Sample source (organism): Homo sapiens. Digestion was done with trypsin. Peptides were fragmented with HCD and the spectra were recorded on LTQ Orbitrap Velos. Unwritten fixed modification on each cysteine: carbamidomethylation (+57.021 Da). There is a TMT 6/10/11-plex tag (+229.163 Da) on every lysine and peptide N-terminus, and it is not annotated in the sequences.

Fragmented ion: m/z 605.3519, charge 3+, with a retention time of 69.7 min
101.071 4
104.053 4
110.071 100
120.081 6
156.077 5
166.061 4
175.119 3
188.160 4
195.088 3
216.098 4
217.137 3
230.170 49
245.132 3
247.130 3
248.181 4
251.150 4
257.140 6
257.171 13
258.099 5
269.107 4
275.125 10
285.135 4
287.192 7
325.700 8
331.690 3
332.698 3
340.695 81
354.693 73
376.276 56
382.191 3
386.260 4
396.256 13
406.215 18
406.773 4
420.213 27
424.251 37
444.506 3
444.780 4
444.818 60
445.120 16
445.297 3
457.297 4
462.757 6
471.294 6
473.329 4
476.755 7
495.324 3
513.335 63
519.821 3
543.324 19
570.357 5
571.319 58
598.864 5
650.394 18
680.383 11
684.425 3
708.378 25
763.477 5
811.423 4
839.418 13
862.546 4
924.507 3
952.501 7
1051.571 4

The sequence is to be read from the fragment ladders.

The precursor at m/z 605.3519 with charge 3+ has a neutral mass of 1813.034 Da.

y ions: C-terminus first, starting mass water plus a proton (19.018):
y1 376.276: +357.258 = K(+229.16)
y2 513.335: +137.059 = H
y3 650.394: +137.059 = H
y4 763.477: +113.083 = L/I
y5 862.546: +99.069 = V
The gap from the last y ion to the whole peptide (MH+) is 951.50, which corresponds to unidentified residues

Take a proton (1.007) as the start and read the b series from the N-terminus:
b1 287.192: +286.185 = G with the terminal +229.16
b2 424.251: +137.059 = H
b3 571.319: +147.068 = F
b4 708.378: +137.059 = H
b5 839.418: +131.040 = M
b6 952.501: +113.083 = L/I
b7 1051.571: +99.070 = V

The spectrum matches GHFHMIVIHHK, whose calculated mass is 1813.034 Da. The ladders do not distinguish L from I.

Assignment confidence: very strong, 99%
Fragment matches:
imm. H 110.071
b4++ 354.693
y2+ 513.335
b3+ 571.319
y1+ 376.276
tag ion 230.170
b2+ 424.251
b5++ 420.213
b4+ 708.378
a3+ 543.324
y3+ 650.394
y2++ 257.171
a2+ 396.256
b5+ 839.418
a4+ 680.383
internal HH 275.125
y3++ 325.700
b1+ 287.192
b6+ 952.501
b6++ 476.755
imm. F 120.081
internal HF-CO 257.140
y4+ 763.477
b7+ 1051.571
internal HM 269.107
internal HF 285.135
a5+ 811.423
imm. M 104.053
internal IH 251.150
y5+ 862.546
a6+ 924.507
internal MI 245.132
internal MI-CO 217.137
internal HH-CO 247.130
internal HMI 382.191
y2-H2O+ 495.324